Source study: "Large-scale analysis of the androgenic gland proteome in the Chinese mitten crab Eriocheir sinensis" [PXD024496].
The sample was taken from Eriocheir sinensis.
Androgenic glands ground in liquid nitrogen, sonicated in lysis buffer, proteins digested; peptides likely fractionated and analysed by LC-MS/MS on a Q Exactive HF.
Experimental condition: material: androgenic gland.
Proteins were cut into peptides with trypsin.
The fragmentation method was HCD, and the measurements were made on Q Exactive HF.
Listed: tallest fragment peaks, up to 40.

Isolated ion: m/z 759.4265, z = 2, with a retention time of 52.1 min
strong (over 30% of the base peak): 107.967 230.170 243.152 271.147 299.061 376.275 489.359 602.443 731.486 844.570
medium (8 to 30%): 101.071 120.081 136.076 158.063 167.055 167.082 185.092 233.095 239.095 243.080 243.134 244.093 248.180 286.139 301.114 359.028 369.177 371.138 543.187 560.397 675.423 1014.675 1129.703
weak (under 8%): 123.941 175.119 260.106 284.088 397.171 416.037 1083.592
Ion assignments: 376.275 (y1), 844.570 (y5), 489.359 (y2), 230.170 (intact tag), 731.486 (y4), 602.443 (y3), 101.071 (Imm-Q), 543.187 (b5-H2O), 371.138 (b3-H2O), 301.114 (internal QDG), 244.093 (internal QD), 243.080 (b2-H2O), 1129.703 (y8), 233.095 (a2), 1014.675 (y7), 243.134 (internal LE), 286.139 (internal DGI), 260.106 (internal MQ)
Best candidate: EMQDGILELIK[TMT6plex], 99%
Precursor error: +0.7 ppm
Bond coverage: 7 of 10
Protein match: Arginine kinase (Q9NH48)
Order taken from the database: E1-Q3, G5-I6